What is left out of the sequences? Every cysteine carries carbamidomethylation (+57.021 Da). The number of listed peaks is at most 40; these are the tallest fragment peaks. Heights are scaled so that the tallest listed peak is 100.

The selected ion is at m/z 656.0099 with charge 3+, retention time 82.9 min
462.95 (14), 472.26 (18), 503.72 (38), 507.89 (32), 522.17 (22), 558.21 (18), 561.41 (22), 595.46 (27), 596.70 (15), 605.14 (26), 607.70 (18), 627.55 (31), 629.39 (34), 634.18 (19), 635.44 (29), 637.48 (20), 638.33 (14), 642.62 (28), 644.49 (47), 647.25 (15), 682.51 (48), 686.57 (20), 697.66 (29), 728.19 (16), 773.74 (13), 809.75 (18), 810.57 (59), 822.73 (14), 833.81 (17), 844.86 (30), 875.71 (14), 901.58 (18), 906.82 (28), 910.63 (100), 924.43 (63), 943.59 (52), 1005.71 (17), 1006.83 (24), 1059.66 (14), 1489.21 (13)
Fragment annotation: 595.46 is y(4), 682.51 is y(5), 810.57 is y(7), 924.43 is y(8), 462.95 is y(8)^2, 635.44 is y(11)^2, 697.66 is b(7), 844.86 is b(8), 943.59 is b(9), 472.26 is b(9)^2, 522.17 is b(10)^2, 607.70 is b(12)^2, 686.57 is b(14)^2, 910.63 is b(17)^2, 634.18 is b(13)-18^2, 901.58 is b(17)-18^2
Peptide: ADKPTLAFVVNGASDFWK (confidence 99%)
Mods: none | Formula: C92H136N22O26 | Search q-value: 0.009 | Observed mass: 1965.008 Da | Peptide ends: one end was not made by the enzyme | Order not fixed by the main ion series: A1-A7, D15-W17

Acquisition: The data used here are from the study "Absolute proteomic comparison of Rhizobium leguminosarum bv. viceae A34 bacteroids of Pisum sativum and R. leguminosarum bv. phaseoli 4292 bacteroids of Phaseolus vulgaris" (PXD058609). Recorded for this sample: material: root nodule bacteroids. The sample was digested using trypsin. The spectra come from LTQ Orbitrap, and fragmentation was by CID. Fragments were measured at unit resolution, so match them within 0.5 m/z.